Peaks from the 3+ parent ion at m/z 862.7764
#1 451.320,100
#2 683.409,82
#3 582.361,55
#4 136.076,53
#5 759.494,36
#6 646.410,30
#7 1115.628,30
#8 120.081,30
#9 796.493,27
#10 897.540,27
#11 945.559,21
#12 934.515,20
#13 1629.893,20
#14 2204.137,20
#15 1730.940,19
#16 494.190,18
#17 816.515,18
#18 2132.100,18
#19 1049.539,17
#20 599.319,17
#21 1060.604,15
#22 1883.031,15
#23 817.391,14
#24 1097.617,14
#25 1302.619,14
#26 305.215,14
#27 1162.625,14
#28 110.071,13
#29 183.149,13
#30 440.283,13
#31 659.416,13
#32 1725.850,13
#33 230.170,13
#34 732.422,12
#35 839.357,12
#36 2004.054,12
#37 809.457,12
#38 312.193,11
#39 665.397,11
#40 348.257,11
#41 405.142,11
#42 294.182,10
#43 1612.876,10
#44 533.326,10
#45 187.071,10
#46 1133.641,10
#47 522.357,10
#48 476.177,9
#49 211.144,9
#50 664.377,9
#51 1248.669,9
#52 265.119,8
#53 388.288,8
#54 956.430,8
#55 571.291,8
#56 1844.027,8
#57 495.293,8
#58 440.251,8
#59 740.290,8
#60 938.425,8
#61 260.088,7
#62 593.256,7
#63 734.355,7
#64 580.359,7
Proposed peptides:
  DGSYAVTYVPLTAGMYTLTMK[TMTpro] | 0.99
Mods: a TMTpro tag on K21; Calculated monoisotopic mass: 2585.3082 Da; Error: -0.3 ppm; Explained intensity: 49%; Backbone bonds with an ion: 11 of 20; From protein: Filamin B (Flnb, A0A0G2JXT8); Protein's organism: Rattus norvegicus
Labelled peaks:
ion	m/z
y1	451.320
y2	582.361
y3	683.409
y4	796.493
y5	897.540
y6	1060.604
y8	1248.669
b3	260.088
b5	494.190
b6	593.256
b9	956.430
y3-H2O	665.397
y12-H2O	1612.876
b4-H2O	405.142
b5-H2O	476.177
b8-H2O	839.357
b9-H2O	938.425
internal-PL-CO	183.149
internal-PL	211.144
internal-TY	265.119
internal-PLT-H2O	294.182
internal-PLT	312.193
internal-PLTAG	440.251
internal-PLTAGM	571.291
immonium Y	136.076
tag ion	305.215

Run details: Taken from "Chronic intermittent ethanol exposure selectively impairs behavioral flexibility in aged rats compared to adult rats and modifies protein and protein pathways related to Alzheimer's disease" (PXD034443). The biological source of the sample is Rattus norvegicus. The sample: material: hippocampus; time: young adult (8 weeks old at start); tmt mix: ethanol gavage and water gavage rats; fraction: 10. Enzymatic digestion was performed using trypsin. The spectra were recorded on Q Exactive HF.